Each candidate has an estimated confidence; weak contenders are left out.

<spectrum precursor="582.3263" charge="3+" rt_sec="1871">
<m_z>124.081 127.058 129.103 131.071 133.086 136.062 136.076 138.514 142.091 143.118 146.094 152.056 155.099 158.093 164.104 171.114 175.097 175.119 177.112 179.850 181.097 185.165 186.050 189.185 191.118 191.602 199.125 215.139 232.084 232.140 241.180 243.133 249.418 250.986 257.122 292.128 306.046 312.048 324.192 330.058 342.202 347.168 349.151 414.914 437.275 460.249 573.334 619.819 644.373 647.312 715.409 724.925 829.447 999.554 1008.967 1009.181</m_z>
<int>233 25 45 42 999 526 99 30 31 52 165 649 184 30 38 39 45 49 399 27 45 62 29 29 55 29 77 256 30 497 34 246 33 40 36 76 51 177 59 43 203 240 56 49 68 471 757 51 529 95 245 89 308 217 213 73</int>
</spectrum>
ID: ELVIYQGLNAALLDGR
Reliability: 0.99
Could also be: none in contention
PTMs: none
Chemical formula: C78H129N21O24
Theoretical neutral mass: 1743.9519 Da
Mass error: +2.9 ppm
Bonds covered: 11 of 15
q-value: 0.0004
Protein's organism: Caulobacter vibrioides
Residues whose order the peaks leave open: E1-L2, I4-Q6, G7-L8
Annotated peaks:
136.076,imm(Y)
143.118,int(GL-CO)
158.093,y1-NH3
171.114,int(GL)
175.119,y1
215.139,a2
232.140,y2
243.133,b2
257.122,int(NAA)
292.128,int(YQ)
324.192,b3-H2O
342.202,b3
347.168,y3
349.151,int(YQG)
437.275,b4-H2O
460.249,y4
573.334,y5
644.373,y6
715.409,y7
829.447,y8
999.554,y10

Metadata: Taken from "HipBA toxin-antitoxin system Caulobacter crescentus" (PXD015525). The biological material was derived from Caulobacter vibrioides NA1000. Sample details: strain: NA1000; material: cells; genotype: wild type; time: exponential phase; medium: PYE; extract: SCX fraction, IMAC phosphopeptide enrichment. Protease used: trypsin. Setup: Q Exactive, HCD.